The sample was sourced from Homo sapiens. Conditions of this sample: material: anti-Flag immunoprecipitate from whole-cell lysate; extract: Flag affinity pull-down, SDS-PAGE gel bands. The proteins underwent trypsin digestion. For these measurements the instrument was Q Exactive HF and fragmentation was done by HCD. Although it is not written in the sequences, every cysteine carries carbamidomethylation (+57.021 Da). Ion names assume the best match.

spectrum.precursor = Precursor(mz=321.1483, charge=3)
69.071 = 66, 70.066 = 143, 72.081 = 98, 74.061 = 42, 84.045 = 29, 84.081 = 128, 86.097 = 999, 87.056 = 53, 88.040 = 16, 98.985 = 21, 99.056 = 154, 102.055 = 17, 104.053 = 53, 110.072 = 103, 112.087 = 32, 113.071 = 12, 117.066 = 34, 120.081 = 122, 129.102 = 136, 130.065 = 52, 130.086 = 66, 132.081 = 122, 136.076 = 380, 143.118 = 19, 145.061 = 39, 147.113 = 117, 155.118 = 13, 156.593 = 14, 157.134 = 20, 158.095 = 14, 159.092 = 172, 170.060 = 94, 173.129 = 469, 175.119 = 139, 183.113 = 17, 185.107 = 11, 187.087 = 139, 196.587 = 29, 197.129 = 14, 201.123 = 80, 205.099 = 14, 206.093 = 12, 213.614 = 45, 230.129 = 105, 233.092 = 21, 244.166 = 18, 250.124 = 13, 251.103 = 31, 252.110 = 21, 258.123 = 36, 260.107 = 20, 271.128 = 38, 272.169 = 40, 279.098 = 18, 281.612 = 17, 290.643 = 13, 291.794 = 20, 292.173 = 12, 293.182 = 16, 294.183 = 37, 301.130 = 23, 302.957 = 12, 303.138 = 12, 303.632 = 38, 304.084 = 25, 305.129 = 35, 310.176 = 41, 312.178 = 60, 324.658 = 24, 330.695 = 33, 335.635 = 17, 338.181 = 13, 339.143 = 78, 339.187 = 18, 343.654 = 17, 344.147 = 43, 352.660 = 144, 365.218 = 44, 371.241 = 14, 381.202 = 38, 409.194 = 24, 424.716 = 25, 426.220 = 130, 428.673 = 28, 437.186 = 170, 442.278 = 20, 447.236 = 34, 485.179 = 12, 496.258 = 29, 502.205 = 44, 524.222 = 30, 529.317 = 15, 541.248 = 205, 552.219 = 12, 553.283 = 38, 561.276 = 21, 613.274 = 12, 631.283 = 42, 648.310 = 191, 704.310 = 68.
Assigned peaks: 175.119 y1, 312.178 y2, 156.593 y2++, 426.220 y3, 213.614 y3++, 541.248 y4, 271.128 y4++, 704.310 y5, 352.660 y5++, 258.123 b2, 158.095 y1-NH3, 409.194 y3-NH3, 205.099 y3-NH3++, 524.222 y4-NH3, 343.654 y5-H2O++, 344.147 y5-NH3++, 437.186 y6-NH3++, 230.129 a2, 87.056 N immonium, 88.040 D immonium, 110.072 H immonium, 112.087 R-NH3 immonium, 136.076 Y immonium, 159.092 W immonium
Peptide: AWYDNHR
Match probability: 99%
Alternatives: none close
PTMs: none
Monoisotopic mass: 960.4202 Da
Error: +3.0 ppm
Share of listed intensity explained: 31%
Bond coverage: 5 of 6
Precursor neutral mass: 960.423 Da
Stretches of unproven order: A1-W2